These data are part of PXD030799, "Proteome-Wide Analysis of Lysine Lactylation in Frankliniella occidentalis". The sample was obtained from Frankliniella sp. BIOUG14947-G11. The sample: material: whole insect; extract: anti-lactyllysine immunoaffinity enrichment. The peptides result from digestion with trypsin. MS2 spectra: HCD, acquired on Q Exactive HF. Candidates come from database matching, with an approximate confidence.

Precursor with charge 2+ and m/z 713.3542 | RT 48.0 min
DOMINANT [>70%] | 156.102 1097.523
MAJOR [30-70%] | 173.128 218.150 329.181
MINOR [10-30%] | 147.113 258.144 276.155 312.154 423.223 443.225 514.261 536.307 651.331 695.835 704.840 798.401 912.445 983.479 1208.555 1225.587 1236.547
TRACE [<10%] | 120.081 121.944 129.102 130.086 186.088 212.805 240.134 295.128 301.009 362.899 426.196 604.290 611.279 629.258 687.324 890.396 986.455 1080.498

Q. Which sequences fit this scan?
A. {"K[Lactyl]QNANFDLFEK": 0.90}

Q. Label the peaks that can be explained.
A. imm(F) = 120.081 | y1-H2O = 129.102 | y1-NH3 = 130.086 | y1 = 147.113 | a1 = 173.128 | NA internal = 186.088 | y2-H2O = 258.144 | y2 = 276.155 | b2-NH3 = 312.154 | b2 = 329.181 | y3 = 423.223 | b3-NH3 = 426.196 | b3 = 443.225 | b4 = 514.261 | y4 = 536.307 | y10-H2O^2 = 604.290 | b5-NH3 = 611.279 | y5 = 651.331 | prec-NH3^2 = 704.840 | y6 = 798.401 | b7 = 890.396 | y7 = 912.445 | y8 = 983.479 | b8-NH3 = 986.455 | y9-NH3 = 1080.498 | y9 = 1097.523 | y10-NH3 = 1208.555 | y10 = 1225.587

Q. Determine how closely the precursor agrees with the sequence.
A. From the calculated m/z, 713.3541, an error of +0.2 ppm follows.